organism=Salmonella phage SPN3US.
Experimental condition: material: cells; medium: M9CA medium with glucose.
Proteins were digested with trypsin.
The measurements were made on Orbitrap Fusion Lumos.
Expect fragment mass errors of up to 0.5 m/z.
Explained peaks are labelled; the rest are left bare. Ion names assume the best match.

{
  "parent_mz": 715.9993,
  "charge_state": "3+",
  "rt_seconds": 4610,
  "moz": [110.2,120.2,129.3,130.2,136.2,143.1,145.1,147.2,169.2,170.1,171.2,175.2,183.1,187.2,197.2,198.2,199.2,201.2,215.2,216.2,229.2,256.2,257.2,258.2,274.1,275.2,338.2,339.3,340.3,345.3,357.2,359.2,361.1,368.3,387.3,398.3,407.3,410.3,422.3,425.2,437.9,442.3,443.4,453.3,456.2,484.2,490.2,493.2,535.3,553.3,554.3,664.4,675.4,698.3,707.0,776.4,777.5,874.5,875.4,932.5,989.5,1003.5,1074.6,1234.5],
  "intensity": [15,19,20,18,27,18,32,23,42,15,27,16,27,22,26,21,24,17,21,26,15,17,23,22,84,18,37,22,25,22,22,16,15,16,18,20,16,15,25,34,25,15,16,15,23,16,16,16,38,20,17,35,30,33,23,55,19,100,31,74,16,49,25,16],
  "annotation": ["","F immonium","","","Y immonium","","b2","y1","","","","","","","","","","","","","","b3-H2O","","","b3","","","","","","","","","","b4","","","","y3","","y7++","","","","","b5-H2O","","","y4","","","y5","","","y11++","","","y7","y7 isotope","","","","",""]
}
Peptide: SGEIDMTYNNM[Oxidation]PIELFQK, probability 70%; else SGEIDM[Oxidation]TYNNMPIELFQK, probability 25%
These differ only in where the modification sits.